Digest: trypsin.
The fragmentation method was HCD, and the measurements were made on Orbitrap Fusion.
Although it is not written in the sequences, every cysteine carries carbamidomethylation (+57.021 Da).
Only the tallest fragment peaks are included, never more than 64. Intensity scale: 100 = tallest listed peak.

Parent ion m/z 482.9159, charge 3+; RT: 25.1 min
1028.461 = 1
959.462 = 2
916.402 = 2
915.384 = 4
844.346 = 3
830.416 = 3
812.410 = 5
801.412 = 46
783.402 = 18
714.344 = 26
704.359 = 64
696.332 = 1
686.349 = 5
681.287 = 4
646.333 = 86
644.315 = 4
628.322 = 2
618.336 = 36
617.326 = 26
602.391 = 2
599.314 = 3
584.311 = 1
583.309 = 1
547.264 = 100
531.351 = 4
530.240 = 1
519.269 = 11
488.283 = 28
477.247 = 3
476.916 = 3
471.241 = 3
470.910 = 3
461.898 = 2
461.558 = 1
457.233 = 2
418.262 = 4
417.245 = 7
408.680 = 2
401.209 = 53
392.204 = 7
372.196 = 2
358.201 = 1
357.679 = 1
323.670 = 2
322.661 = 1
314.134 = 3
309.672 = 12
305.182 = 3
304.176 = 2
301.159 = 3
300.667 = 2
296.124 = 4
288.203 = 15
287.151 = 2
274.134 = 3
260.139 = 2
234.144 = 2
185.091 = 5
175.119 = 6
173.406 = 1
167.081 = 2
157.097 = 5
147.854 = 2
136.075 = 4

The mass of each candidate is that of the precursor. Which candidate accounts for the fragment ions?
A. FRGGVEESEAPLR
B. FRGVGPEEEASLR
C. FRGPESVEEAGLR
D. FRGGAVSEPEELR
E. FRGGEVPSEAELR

E
Matched b and y ions stand at 7 for A, 5 for B, 3 for C, 4 for D and 16 for E.

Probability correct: 99%
Assigned peaks:
y1 175.119
y2 288.203
y3 417.245
y4 488.283
y5 617.326
y6 704.359
y7 801.412
y7^2 401.209
b2 304.176
b5 547.264
b5^2 274.134
b6 646.333
b6^2 323.670
b7^2 372.196
b8 830.416
b9 959.462
y5-H2O 599.314
y6-H2O 686.349
y7-H2O 783.402
y7-H2O^2 392.204
b2-NH3 287.151
b5-NH3 530.240
b6-H2O 628.322
b8-H2O 812.410
a5 519.269
a6 618.336
prec-H2O^3 476.916
prec-NH3^3 477.247
int(PS-CO) 157.097
int(PS-H2O) 167.081
int(PS) 185.091
int(PSE-H2O) 296.124
int(PSE) 314.134